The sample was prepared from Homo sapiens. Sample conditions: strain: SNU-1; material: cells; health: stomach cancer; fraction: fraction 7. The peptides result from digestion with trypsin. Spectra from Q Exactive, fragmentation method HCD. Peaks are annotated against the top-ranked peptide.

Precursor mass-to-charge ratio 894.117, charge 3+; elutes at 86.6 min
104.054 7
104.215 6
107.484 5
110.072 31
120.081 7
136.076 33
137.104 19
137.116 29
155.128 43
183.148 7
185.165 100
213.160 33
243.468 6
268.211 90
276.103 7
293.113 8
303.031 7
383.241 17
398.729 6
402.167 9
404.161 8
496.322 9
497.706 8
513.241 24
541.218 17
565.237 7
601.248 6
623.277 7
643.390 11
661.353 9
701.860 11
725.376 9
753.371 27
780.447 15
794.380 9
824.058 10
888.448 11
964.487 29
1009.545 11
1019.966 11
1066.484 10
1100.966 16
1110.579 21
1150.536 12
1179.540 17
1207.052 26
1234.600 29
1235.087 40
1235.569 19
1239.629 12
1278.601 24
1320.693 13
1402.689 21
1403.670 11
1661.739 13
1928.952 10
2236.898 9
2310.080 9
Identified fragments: 155.128 y_1, 268.211 y_2, 383.241 y_3, 496.322 y_4, 643.390 y_5, 780.447 y_6, 1009.545 y_8, 1239.629 y_10, 1402.689 y_11, 701.860 y_11 2+, 964.487 y_18 2+, 794.380 y_22 3+, 1234.600 y_23 2+, 213.160 b_2, 753.371 b_7, 1179.540 b_13, 1278.601 b_14, 1207.052 b_23 2+, 137.116 y_1-H2O, 185.165 a_2, 725.376 a_7, 888.448 precursor-NH3 3+, 276.103 internal SGM, 293.113 internal YE, 404.161 internal SGMQ, 104.054 Imm-M, 110.072 Imm-H, 120.081 Imm-F, 136.076 Imm-Y
Interpretation: LVSGMQHPGSAGGVYETTQHFIDIK(+8.01) 0.99
Modified residues: a heavy SILAC label on K25
Formula: C112[13C]6H182N30[15N]2O37S
Monoisotopic mass: 2679.3206 Da
Cleavages seen: 13 of 24
Precursor neutral mass: 2679.329 Da
Residues the ladder does not order: L1-V2, G4-H7, P8-G13, E16-T17, T18-Q19